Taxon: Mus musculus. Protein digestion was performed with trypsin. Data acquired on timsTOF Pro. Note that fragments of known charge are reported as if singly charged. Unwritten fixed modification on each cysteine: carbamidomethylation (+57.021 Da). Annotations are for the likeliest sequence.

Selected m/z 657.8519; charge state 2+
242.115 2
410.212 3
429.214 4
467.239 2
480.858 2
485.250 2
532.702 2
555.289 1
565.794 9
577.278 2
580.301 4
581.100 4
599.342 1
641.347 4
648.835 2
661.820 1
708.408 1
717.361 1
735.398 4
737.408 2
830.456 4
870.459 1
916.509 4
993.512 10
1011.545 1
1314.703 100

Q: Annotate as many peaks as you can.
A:
580.301: y4
717.361: y5 +H
830.456: y6 +L
993.512: y7 +Y
565.794: y8++ +H
485.250: b4
735.398: b6 +LH
1011.545: b8 +YI
467.239: b4-H2O
648.835: precursor-H2O++
1314.703: precursor
577.278: int. YLHY

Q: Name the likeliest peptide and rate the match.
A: AIHYLHYIER, very high, 99%

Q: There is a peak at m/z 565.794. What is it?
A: The identity of the m/z 565.794 peak is y8++: the last 8 residues (HYLHYIER), charge 2+.

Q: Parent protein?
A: Small ribosomal subunit protein uS5m (Mrps5, Q99N87), residues 277 to 286.